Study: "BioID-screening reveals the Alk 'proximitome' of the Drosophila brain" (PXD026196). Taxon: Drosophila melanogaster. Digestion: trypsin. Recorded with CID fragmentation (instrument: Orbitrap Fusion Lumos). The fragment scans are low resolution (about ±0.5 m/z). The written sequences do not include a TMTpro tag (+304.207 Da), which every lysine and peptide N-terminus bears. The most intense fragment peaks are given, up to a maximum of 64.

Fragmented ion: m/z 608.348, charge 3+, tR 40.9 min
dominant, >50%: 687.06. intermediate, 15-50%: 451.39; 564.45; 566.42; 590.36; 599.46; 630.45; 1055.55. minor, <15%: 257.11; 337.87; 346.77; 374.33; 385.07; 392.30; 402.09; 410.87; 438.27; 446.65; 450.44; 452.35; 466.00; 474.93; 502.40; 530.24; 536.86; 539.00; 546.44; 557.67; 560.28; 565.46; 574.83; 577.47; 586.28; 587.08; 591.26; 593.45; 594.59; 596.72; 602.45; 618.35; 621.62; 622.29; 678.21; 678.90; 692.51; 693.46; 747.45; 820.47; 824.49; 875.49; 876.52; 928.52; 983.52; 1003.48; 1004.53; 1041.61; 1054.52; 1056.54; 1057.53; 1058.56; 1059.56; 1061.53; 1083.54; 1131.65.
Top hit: NAQEQQQQLK
Estimated confidence: 0.99
Could also be: none found
Modified residues: only the fixed ones | Calculated mass: 1822.0194 Da | Cleavages seen: 7 of 9 | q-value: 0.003 | Precursor neutral mass: 1822.022 Da
Peak labels:
* 451.39 = y1+
* 564.45 = y2+
* 692.51 = y3+
* 820.47 = y4+
* 474.93 = y5++
* 539.00 = y6++
* 618.35 = b3+
* 747.45 = b4+
* 875.49 = b5+
* 438.27 = b5++
* 1003.48 = b6+
* 502.40 = b6++
* 1131.65 = b7+
* 566.42 = b7++
* 630.45 = b8++
* 687.06 = b9++
* 546.44 = y2-H2O+
* 590.36 = a3+
* 452.35 = y1+ iso1
* 565.46 = y2+ iso1
* 693.46 = y3+ iso1
* 876.52 = b5+ iso1
* 1004.53 = b6+ iso1